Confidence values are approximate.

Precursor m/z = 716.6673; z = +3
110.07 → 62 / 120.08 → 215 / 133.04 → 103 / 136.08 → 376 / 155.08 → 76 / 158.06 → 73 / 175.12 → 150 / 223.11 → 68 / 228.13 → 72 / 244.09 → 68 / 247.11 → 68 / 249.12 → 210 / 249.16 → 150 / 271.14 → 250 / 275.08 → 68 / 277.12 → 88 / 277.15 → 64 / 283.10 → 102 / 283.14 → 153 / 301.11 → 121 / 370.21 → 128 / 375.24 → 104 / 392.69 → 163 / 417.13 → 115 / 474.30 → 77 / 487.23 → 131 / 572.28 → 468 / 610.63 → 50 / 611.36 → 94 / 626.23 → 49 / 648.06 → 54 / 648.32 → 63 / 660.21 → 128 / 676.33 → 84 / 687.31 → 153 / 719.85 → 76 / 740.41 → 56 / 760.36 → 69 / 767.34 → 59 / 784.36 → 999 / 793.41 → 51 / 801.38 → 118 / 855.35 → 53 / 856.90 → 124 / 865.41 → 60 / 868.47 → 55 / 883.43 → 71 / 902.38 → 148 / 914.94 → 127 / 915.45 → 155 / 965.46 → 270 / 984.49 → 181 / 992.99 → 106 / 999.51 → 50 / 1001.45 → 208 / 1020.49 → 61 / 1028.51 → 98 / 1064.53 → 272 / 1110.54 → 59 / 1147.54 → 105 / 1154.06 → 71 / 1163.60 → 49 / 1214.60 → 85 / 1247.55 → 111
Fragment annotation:
| m/z | ion |
|---|---|
| 175.12 | y1 |
| 572.28 | y4 |
| 687.31 | y5 |
| 784.36 | y6 |
| 392.69 | y6^2 |
| 883.43 | y7 |
| 984.49 | y8 |
| 1147.54 | y9 |
| 277.15 | b2 |
| 902.38 | b7 |
| 1001.45 | b8 |
| 767.34 | y6-NH3 |
| 1247.55 | b10-H2O |
| 249.16 | a2 |
| 110.07 | imm. H |
| 120.08 | imm. F |
| 136.08 | imm. Y |
ID: LYMEHNNVYTVPDSYFR
Posterior probability: 0.99
Chemical formula: C98H138N24O29S; Precursor mass error: +0.9 ppm; Share of listed intensity explained: 44%; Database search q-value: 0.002; Source protein: Fibromodulin (FMOD, Q06828); Residues: 249-265; Taxon: Homo sapiens; Precursor neutral mass: 2146.980 Da

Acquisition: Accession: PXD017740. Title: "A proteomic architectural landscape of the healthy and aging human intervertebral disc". Sample source (organism): Homo sapiens. Sample details: material: intervertebral disc; extract: 4M guanidine hydrochloride extract, tryptic peptides; fraction: high pH reversed-phase fraction 2. Enzyme: trypsin. Data were collected with HCD fragmentation on Orbitrap Fusion Lumos.